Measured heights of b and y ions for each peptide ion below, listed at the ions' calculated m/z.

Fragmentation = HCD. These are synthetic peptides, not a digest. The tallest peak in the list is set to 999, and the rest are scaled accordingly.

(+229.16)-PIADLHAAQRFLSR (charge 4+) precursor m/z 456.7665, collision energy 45
175.119   390 (y1)
262.151   140 (y2)
327.223   40 (b1)
339.706   10 (y5(2+))
362.537   80 (y9(3+))
375.235   150 (y3)
400.232   10 (y10(3+))
403.735   20 (y6(2+))
438.761   30 (b6(2+))
439.254   150 (y7(2+))
440.307   450 (b2)
474.279   10 (b7(2+))
474.772   460 (y8(2+))
511.344   240 (b3)
522.303   230 (y4)
543.302   90 (y9(2+))
599.844   40 (y10(2+))
626.371   999 (b4)
657.357   10 (y11(2+))
692.876   10 (y12(2+))
739.455   100 (b5)
877.500   10 (y7)
948.537   10 (y8)

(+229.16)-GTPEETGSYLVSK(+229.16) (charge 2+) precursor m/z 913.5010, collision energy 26
287.192   170 (b1)
376.276   320 (y1)
388.239   999 (b2)
463.308   689 (y2)
562.376   310 (y3)
614.335   230 (b4)
675.460   170 (y4)
719.885   140 (y11(2+))
743.377   320 (b5)
770.409   40 (y12(2+))
838.524   120 (y5)
844.425   150 (b6)
901.446   70 (b7)
925.556   70 (y6)
982.577   210 (y7)
988.478   130 (b8)
1083.625   240 (y8)
1151.542   130 (b9)
1212.667   130 (y9)
1264.626   210 (b10)
1341.710   20 (y10)
1363.694   270 (b11)
1438.763   549 (y11)
1450.726   100 (b12)

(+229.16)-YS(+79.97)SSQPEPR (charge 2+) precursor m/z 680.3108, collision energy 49
175.119   460 (y1)
272.172   999 (y2)
393.234   140 (b1)
401.214   10 (y3)
498.267   90 (y4)
626.326   40 (y5)
713.358   20 (y6)
800.390   30 (y7)

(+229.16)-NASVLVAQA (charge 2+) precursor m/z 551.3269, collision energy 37
218.114   70 (y2)
289.151   20 (y3)
344.213   30 (b1)
415.250   60 (b2)
502.282   220 (b3)
601.351   839 (b4)
714.435   999 (b5)
813.503   260 (b6)
884.540   90 (b7)

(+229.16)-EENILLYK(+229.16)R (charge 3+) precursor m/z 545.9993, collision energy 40
175.119   529 (y1)
266.692   10 (y2(2+))
348.224   50 (y3(2+))
359.213   170 (b1)
404.766   60 (y4(2+))
461.308   50 (y5(2+))
488.255   280 (b2)
517.850   50 (y6(2+))
532.377   50 (y2)
574.871   120 (y7(2+))
602.298   999 (b3)
639.393   170 (y8(2+))
695.440   140 (y3)
715.382   659 (b4)
731.440   250 (b8(2+))
808.524   190 (y4)
828.466   370 (b5)
921.608   180 (y5)
941.551   180 (b6)
1034.692   30 (y6)
1104.614   60 (b7)
1148.735   40 (y7)
1277.778   20 (y8)

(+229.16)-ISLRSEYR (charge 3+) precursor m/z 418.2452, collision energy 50
175.119   999 (y1)
338.182   669 (y2)
343.254   719 (b1)
350.239   80 (b4(2+))
430.286   589 (b2)
458.277   30 (b6(2+))
467.225   60 (y3)
543.370   90 (b3)
554.257   220 (y4)

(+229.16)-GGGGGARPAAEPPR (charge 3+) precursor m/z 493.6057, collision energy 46
175.119   899 (y1)
272.172   170 (y2)
344.213   70 (b2)
369.224   999 (y3)
371.712   210 (b7(2+))
401.235   90 (b3)
455.756   200 (b9(2+))
458.256   250 (b4)
491.275   290 (b10(2+))
498.267   50 (y4)
515.278   579 (b5)
555.796   250 (b11(2+))
569.304   140 (y5)
586.315   230 (b6)
596.813   40 (y13(2+))
640.341   150 (y6)
737.394   490 (y7)